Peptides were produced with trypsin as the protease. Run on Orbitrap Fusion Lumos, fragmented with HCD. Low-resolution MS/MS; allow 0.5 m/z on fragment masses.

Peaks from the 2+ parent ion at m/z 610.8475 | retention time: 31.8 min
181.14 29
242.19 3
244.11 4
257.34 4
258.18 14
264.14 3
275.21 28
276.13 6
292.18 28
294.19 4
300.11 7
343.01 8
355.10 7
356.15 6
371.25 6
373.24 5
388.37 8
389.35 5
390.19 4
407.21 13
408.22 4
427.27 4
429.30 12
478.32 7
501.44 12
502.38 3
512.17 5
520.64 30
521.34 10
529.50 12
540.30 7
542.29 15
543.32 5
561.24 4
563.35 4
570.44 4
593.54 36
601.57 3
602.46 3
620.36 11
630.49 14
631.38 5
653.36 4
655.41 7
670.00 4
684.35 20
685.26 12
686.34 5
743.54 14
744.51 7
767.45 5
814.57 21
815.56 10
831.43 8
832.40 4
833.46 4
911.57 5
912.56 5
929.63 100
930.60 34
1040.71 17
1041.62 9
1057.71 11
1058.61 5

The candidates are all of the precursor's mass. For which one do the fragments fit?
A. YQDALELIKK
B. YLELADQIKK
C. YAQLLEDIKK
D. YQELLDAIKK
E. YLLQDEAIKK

Answer: A

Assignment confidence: 99%
Fragment ions:
y(2)-H2O 257.34
y(2)-NH3 258.18
a(2) 264.14
y(2) 275.21
b(2) 292.18
y(3)-NH3 371.25
y(3) 388.37
b(3) 407.21
b(3)+i 408.22
b(4) 478.32
y(4) 501.44
y(4)+i 502.38
y(9)(2+) 529.50
a(5) 563.35
y(5) 630.49
y(5)+i 631.38
y(6) 743.54
y(6)+i 744.51
y(7) 814.57
y(7)+i 815.56
b(7) 833.46
y(8)-H2O 911.57
y(8)-NH3 912.56
y(8) 929.63
y(8)+i 930.60
y(9)-NH3 1040.71
y(9)-NH3+i 1041.62
y(9) 1057.71
y(9)+i 1058.61